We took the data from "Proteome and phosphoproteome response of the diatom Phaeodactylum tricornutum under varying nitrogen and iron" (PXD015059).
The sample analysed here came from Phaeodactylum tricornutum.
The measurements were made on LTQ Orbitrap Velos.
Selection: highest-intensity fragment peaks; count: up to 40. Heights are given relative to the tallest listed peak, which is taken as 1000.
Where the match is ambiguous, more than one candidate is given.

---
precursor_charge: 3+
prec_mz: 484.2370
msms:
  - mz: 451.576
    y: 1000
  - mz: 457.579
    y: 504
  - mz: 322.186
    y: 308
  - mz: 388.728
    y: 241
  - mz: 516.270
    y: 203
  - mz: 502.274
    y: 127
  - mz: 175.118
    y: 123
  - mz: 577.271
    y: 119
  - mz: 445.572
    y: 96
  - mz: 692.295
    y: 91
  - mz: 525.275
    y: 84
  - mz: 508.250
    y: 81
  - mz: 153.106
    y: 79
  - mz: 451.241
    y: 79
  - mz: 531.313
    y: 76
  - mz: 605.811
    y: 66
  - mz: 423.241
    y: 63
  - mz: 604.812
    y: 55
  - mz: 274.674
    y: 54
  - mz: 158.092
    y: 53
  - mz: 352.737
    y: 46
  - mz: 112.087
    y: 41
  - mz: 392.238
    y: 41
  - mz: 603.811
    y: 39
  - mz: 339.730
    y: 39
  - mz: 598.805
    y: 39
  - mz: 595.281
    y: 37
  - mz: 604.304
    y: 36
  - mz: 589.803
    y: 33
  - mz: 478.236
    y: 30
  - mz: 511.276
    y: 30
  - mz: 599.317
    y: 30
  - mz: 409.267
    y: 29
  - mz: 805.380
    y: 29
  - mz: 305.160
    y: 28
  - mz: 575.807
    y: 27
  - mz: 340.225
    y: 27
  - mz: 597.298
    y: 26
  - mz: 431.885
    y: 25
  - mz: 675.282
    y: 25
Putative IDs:
#1 [+304.2054]-SRLDS[+79.9663]GEFR (near certain, 99%)
Theoretical neutral mass: 1449.6920 Da | Error: -2.0 ppm | Bonds covered: 6 of 8 | Precursor neutral mass: 1449.689 Da
Ion assignments: 175.118: y1+, 322.186: y2+, 508.250: y4+, 392.238: b1+, 274.674: b2++, 388.728: b4++, 158.092: y1-NH3+, 305.160: y2-NH3+, 577.271: y5-H3PO4+, 692.295: y6-H3PO4+, 805.380: y7-H3PO4+, 531.313: b2-NH3+, 423.241: b5-H3PO4++, 516.270: b7-H3PO4++, 589.803: b8-H3PO4++, 451.576: parent-H3PO4+++, 478.236: parent-H2O+++, 112.087: Imm-R-NH3